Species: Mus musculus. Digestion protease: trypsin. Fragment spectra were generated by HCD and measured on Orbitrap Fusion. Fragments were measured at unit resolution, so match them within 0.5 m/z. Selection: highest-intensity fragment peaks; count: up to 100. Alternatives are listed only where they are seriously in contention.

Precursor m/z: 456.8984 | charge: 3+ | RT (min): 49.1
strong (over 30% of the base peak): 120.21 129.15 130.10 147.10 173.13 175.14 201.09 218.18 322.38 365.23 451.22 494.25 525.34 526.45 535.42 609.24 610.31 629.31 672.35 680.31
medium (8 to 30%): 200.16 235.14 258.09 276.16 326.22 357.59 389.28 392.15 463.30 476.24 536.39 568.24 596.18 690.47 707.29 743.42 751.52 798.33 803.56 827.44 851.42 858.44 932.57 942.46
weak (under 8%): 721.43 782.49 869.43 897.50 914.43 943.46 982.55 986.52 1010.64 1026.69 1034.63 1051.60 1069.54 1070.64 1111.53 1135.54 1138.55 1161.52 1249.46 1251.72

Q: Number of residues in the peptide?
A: 12 residues.

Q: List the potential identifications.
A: QGLKDFADEFAK [0.99]

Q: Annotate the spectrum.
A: 120.21 [imm. F], 129.15 [y1-H2O], 147.10 [y1], 200.16 [y2-H2O], 201.09 [y2-NH3], 218.18 [y2], 357.59 [y9+++], 365.23 [y3], 451.22 [precursor-H2O+++], 476.24 [y4-H2O], 494.25 [y4], 609.24 [y5], 610.31 [y5 isotope], 680.31 [y6], 827.44 [y7], 858.44 [b8-NH3], 942.46 [y8], 986.52 [b9-H2O]

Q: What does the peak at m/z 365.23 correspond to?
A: The m/z 365.23 peak is y3, meaning the last 3 residues (FAK), charge 1+.

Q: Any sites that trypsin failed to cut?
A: Yes, 1; the enzyme did not cut after K4.